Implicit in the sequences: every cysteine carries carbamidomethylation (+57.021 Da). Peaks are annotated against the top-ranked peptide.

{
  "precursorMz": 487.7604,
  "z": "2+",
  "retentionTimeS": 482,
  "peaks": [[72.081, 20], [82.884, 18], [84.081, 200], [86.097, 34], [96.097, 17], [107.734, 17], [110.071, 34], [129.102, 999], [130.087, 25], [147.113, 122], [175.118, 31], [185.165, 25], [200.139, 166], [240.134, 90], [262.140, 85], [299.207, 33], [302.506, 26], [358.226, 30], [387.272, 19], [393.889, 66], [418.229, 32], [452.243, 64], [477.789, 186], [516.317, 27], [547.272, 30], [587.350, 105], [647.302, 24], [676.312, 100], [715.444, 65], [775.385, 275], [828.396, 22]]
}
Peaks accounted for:
  129.102 y1-18
  775.385 y7
  84.081 imm. K-17
  200.139 b2
  147.113 y1
  676.312 y6
  262.140 y2
  452.243 y8^2
  299.207 b3
  418.229 y4
  547.272 y5
  130.087 y1-17
  72.081 imm. V
Sequence: AKVEEGVDK, confident
Modifications: none; Formula: C41H71N11O16; Bonds covered: 7 of 8; Observed mass: 973.506 Da; Stretches of unproven order: G6-V7

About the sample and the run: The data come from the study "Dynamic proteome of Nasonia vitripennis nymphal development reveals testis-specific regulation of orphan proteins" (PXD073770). Source organism: Nasonia vitripennis. Protease for the digest: trypsin. Note that the instrument was Q Exactive HF.